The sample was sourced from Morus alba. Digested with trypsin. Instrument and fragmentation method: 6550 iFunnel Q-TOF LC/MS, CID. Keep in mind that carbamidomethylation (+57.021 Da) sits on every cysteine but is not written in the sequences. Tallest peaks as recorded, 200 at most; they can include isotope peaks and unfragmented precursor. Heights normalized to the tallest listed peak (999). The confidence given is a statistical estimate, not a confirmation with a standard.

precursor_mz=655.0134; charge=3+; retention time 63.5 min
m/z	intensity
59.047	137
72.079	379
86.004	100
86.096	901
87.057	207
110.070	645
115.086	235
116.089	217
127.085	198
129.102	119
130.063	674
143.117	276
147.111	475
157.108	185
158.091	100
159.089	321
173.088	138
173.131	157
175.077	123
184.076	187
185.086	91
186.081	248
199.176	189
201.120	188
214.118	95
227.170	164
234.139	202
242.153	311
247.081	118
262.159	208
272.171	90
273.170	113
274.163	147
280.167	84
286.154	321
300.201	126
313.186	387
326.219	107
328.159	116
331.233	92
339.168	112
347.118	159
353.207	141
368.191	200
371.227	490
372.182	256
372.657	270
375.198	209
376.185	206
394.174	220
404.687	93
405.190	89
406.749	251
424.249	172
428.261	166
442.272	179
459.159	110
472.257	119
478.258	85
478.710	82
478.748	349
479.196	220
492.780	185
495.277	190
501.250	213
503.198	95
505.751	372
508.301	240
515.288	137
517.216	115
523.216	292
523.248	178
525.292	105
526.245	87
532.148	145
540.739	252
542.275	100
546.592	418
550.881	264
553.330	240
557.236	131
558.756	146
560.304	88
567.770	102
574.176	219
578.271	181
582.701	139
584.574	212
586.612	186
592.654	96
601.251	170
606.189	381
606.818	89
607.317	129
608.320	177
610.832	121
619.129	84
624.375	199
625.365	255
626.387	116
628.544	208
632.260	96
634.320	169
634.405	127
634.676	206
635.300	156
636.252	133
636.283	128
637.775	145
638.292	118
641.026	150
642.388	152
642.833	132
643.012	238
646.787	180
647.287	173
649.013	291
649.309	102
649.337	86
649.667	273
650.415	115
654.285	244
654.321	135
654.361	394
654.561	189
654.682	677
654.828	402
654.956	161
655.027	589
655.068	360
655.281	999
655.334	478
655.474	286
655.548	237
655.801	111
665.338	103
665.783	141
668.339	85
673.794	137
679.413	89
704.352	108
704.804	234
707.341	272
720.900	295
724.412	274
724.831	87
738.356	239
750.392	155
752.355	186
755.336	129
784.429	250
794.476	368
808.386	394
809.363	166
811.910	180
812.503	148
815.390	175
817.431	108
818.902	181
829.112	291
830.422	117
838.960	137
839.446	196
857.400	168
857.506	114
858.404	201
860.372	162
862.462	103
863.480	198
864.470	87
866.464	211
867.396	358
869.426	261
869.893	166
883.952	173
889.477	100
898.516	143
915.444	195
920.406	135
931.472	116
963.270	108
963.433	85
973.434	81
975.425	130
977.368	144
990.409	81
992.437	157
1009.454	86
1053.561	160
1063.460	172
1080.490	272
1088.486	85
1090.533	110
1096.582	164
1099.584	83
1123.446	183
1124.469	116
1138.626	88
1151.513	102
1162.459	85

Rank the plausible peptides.
LGTVATVVAAANSTALECSK
How sure: secure
Runners-up: none in contention

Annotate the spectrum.
147.111 is y1; 394.174 is y3; 523.216 is y4; 707.341 is y6; 808.386 is y7; 1009.454 is y9; 1080.490 is y10; 1151.513 is y11; 371.227 is b4; 442.272 is b5; 642.388 is b7; 812.503 is b9; 129.102 is y1-H2O; 992.437 is y9-NH3; 1063.460 is y10-NH3; 424.249 is b5-H2O; 525.292 is b6-H2O; 624.375 is b7-H2O; 794.476 is b9-H2O; 1138.626 is b13-NH3; 143.117 is a2; 649.013 is parent-H2O 3+; 649.337 is parent-NH3 3+; 214.118 is int AAA; 313.186 is int VAAA; 328.159 is int AAAN; 72.079 is Imm-V; 86.096 is Imm-L/I

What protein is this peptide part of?
PH domain-containing protein (L484_013293, W9R3A2, Morus notabilis), residues 116 to 135.

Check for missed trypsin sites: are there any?
None were missed.

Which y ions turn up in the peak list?
y1, y3, y4, y6, y7, y9, y10 and y11.